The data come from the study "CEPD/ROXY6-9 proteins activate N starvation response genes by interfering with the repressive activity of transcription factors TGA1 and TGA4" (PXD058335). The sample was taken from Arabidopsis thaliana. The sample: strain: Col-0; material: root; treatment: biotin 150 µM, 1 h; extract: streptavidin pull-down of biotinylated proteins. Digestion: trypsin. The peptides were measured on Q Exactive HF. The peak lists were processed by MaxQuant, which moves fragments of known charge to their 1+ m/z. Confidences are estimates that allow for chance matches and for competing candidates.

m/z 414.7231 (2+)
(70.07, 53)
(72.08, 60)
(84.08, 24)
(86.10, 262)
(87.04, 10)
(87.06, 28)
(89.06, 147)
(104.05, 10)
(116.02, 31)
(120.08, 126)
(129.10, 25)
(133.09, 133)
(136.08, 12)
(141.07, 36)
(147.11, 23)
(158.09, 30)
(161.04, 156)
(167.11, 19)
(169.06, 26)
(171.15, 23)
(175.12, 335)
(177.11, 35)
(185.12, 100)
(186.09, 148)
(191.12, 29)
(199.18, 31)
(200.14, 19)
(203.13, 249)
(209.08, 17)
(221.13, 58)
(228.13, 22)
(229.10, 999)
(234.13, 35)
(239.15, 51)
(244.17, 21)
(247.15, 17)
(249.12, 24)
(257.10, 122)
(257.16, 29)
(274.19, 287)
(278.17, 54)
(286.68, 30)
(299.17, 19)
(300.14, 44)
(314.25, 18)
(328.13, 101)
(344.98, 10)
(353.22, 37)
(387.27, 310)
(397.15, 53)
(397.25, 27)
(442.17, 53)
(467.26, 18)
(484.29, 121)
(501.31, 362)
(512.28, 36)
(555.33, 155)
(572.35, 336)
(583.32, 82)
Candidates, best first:
- C[+39.9949]IANLVR, leaning
Peak identities: 72.08 [immonium V], 86.10 [immonium L/I], 87.06 [immonium N], 116.02 [a(1)], 158.09 [y(1)-17], 175.12 [y(1)], 186.09 [int(AN)], 200.14 [int(NL-28)], 228.13 [int(NL)], 229.10 [a(2)], 257.10 [b(2)], 257.16 [y(2)-17], 274.19 [y(2)], 278.17 [y(5)-17^2+], 286.68 [y(5)^2+], 299.17 [int(IAN)], 300.14 [a(3)], 328.13 [b(3)], 387.27 [y(3)], 442.17 [b(4)], 484.29 [y(4)-17], 501.31 [y(4)], 555.33 [y(5)-17], 572.35 [y(5)]